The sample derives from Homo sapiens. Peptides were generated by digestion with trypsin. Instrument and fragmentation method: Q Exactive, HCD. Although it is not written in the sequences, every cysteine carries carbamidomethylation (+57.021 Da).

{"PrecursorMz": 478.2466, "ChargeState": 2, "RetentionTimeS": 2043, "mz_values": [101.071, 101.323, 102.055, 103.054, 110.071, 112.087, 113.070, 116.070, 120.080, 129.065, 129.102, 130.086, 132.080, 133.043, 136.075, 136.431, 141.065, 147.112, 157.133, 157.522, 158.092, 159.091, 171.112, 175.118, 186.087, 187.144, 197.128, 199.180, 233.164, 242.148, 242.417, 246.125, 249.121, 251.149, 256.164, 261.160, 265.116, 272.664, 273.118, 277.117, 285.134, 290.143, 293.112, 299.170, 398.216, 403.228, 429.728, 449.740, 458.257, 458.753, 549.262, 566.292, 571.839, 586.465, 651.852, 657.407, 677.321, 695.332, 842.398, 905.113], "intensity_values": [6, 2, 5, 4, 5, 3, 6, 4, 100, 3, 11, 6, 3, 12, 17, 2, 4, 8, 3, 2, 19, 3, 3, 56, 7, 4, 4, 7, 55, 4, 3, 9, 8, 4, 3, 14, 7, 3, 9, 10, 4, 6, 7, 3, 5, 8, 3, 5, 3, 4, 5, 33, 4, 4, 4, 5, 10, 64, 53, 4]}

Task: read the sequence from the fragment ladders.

The precursor sits at m/z 478.2466 with charge 2+, so the neutral mass is 954.479 Da.

For the y series, read from the C-terminus and start from water plus a proton (19.018):
y1 175.118: +156.100 = R
y2 290.143: +115.025 = D
y3 403.228: +113.085 = L/I
y4 566.292: +163.064 = Y
y5 695.332: +129.040 = E
y6 842.398: +147.066 = F
MH+ minus the last y ion: 113.09 = L/I

The match is IFEYLDR (calculated mass 954.481 Da). The masses do not tell L from I, so that choice is not read from the ladders.

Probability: 99%
Peak assignments: imm(E) 102.055; imm(R-NH3) 112.087; imm(F) 120.080; imm(Y) 136.075; y1-NH3 158.092; y1 175.118; a2 233.164; int(FE-CO) 249.121; b2 261.160; int(EY-CO) 265.116; y2-NH3 273.118; int(FE) 277.117; y2 290.143; int(EY) 293.112; y3 403.228; y4-NH3 549.262; y4 566.292; y5-H2O 677.321; y5 695.332; y6 842.398